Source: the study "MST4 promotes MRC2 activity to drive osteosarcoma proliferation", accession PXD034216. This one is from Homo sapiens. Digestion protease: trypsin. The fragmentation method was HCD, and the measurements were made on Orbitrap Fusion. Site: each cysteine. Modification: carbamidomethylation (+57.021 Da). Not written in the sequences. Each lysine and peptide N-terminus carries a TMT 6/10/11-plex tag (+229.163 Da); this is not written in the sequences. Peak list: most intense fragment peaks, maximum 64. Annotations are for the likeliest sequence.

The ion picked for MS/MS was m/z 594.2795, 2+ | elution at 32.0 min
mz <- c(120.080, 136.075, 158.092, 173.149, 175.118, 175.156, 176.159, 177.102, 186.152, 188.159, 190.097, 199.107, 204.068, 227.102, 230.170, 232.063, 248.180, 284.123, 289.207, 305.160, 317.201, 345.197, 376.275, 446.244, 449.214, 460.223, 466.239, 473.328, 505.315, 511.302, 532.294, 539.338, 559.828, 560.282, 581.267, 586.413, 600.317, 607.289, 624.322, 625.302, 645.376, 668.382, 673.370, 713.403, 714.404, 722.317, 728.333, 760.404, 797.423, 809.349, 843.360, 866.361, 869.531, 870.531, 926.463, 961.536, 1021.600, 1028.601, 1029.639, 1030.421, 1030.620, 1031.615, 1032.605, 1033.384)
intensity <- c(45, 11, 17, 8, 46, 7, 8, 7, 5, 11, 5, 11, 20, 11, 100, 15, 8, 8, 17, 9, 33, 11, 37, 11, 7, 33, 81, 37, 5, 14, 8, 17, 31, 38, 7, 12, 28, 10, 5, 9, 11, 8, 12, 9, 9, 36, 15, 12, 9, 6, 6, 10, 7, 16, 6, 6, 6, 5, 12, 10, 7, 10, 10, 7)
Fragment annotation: 175.118 y1 +R | 466.239 y4 +SGF | 581.267 y5 +N[+0.9840] | 728.333 y6 +F | 843.360 y7 +D | 345.197 b1 +D | 460.223 b2 +D | 607.289 b3 +F | 722.317 b4 +N[+0.9840] | 809.349 b5 +S | 158.092 y1-NH3 | 305.160 y2-NH3 | 449.214 y4-NH3 | 317.201 a1 | 120.080 immonium F | 230.170 intact tag
Matches: {"DDFN[+0.9840]SGFR": "99%"}
Modifications: deamidation on N4
Chemical formula: C49[13C]4H75N12[15N]O18
Monoisotopic mass: 1186.5458 Da
Share of listed intensity explained: 44%
Cleavages seen: 6 of 7
Protein match: Eukaryotic translation initiation factor 4H (EIF4H, Q15056)
Position in protein: 152-159
Species: Homo sapiens
Precursor neutral mass: 1186.544 Da